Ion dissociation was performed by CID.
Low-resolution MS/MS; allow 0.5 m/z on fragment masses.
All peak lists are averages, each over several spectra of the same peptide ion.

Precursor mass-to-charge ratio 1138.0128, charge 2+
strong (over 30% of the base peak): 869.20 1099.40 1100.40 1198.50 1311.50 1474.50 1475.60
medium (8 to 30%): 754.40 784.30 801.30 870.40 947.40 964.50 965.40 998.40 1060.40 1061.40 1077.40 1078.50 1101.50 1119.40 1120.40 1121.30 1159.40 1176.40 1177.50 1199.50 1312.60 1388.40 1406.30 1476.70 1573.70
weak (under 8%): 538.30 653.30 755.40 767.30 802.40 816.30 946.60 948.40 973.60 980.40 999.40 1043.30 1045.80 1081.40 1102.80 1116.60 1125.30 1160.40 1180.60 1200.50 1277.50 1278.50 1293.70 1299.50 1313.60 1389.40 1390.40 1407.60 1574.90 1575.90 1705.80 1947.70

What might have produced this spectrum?
#1 NNVDQMVYIVTEDTDDFTR [near certain]

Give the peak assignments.
538.30: y4
653.30: y5
754.40: y6
755.40: y6 isotope
784.30: b7-17
801.30: b7
802.40: b7 isotope
869.20: y7
947.40: b8-17
948.40: b8-17 isotope
964.50: b8
980.40: y8-18
998.40: y8
999.40: y8 isotope
1060.40: b9-17
1061.40: b9-17 isotope
1077.40: b9
1078.50: b9 isotope
1081.40: y9-18
1099.40: y9
1100.40: y9 isotope
1159.40: b10-17
1160.40: b10-17 isotope
1176.40: b10
1177.50: b10 isotope
1180.60: y10-18
1198.50: y10
1199.50: y10 isotope
1277.50: b11
1278.50: b11 isotope
1293.70: y11-18
1311.50: y11
1312.60: y11 isotope
1388.40: b12-18
1474.50: y12
1475.60: y12 isotope
1573.70: y13
1947.70: y16